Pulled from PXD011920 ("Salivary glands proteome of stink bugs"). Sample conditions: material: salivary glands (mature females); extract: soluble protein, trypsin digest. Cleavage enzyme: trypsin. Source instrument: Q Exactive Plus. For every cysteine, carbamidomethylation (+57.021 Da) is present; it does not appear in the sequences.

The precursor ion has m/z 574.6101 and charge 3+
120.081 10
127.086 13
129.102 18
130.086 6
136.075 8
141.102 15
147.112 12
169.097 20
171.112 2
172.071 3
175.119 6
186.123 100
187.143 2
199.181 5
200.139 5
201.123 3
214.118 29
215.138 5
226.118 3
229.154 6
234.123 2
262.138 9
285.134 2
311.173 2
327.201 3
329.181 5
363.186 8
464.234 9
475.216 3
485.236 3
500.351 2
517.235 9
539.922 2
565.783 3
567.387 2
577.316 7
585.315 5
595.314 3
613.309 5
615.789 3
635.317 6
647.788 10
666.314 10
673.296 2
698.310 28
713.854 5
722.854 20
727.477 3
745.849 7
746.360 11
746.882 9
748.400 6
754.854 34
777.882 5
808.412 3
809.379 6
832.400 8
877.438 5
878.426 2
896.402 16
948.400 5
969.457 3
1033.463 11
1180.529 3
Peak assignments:
- y1 +K, 147.112
- y2 +D, 262.138
- y3 +T, 363.186
- y4 +T, 464.234
- y5 +L, 577.316
- y8 +GM(+15.99)D, 896.402
- y9 +H, 1033.463
- y9^2+, 517.235
- y10 +F, 1180.529
- y11^2+ +N, 647.788
- y12^2+ +T, 698.310
- y13^2+ +L, 754.854
- b2 +NV, 214.118
- b3 +L, 327.201
- y1-18, 129.102
- y1-17, 130.086
- y8-64, 832.400
- y9-64, 969.457
- y9-64^2+, 485.236
- y11-64^2+, 615.789
- y12-64^2+, 666.314
- y13-64^2+, 722.854
- y13-18^2+, 745.849
- b7-18, 808.412
- a2, 186.123
- internal-LT-28, 187.143
- internal-LT, 215.138
- internal-FH, 285.134
- internal-LTN-18, 311.173
- internal-LTN, 329.181
- imm(F), 120.081
Best hit: NVLTNFHGM(+15.99)DLTTDK - 0.99
Modified residues: oxidation on M9; Formula: C73H116N20O26S; Theoretical neutral mass: 1720.8090 Da; Precursor error: -0.3 ppm; Backbone bonds with an ion: 11 of 14; Residues whose order the peaks leave open: N1-V2, G8-D10